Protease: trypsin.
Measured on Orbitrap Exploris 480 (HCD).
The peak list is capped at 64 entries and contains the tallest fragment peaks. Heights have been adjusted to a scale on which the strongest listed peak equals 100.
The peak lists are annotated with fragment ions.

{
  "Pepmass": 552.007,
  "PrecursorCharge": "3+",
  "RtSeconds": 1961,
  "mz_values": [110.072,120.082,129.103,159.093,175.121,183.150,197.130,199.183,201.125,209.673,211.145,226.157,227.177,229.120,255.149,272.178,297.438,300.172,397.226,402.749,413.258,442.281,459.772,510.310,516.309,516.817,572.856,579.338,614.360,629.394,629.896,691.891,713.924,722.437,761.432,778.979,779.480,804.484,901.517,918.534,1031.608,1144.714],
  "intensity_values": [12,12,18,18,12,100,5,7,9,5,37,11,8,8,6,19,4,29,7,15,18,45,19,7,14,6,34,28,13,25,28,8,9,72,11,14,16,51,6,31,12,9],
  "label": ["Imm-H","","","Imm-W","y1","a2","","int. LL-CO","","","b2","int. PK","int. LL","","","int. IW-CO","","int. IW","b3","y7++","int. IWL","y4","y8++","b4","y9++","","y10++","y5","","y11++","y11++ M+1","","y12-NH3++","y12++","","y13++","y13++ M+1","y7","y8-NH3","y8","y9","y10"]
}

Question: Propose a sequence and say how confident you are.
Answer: PIWLLLNPKHPAVR
Probability: 99%

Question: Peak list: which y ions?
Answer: y1, y4, y5, y7, y8, y9, y10, y11, y12 and y13.

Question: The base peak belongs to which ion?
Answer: The ion observed at m/z 183.150 is a2. It represents the first 2 residues (PI), charge 1+, minus CO.

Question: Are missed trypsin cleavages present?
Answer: Count: 1. Location: after K9.